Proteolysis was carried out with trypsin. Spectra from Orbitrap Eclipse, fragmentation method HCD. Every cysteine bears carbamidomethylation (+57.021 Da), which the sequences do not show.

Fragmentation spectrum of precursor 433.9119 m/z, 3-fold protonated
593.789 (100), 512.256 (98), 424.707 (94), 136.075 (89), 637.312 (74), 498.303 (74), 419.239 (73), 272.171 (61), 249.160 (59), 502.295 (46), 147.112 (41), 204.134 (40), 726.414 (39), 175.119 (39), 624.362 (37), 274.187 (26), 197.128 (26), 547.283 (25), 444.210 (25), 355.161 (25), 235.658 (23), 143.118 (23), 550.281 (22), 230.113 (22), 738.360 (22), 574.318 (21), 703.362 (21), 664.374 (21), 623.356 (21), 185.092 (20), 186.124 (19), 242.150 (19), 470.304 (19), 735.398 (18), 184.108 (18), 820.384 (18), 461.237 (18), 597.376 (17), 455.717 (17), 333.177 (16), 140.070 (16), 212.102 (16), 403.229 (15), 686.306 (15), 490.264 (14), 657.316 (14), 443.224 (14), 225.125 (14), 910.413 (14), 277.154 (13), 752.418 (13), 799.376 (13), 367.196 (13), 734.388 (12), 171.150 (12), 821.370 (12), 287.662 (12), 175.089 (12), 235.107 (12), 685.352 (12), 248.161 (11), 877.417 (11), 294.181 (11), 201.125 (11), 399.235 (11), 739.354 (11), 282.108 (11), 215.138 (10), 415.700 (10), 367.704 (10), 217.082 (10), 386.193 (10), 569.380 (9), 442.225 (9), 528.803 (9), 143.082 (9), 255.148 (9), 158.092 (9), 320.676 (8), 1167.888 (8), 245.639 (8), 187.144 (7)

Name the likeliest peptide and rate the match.
#1 LREVVEIQEGK	confident

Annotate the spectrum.
ion	m/z
b4+	498.303
y1+	147.112
y2+	204.134
b6+	726.414
y4-NH3+	444.210
y5+	574.318
y6+	703.362
y2-H2O+	186.124
y4+	461.237
b5+	597.376
y3+	333.177
y4-H2O+	443.224
y5++	287.662
y6-H2O+	685.352
b3+	399.235
a5+	569.380

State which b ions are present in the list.
b3, b4, b5 and b6.

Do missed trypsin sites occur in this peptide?
The count is 1, after R2.

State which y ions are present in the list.
y1, y2, y3, y4, y5 and y6.

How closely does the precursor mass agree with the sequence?
The m/z calculates to 433.9137, so the error is -4.3 ppm.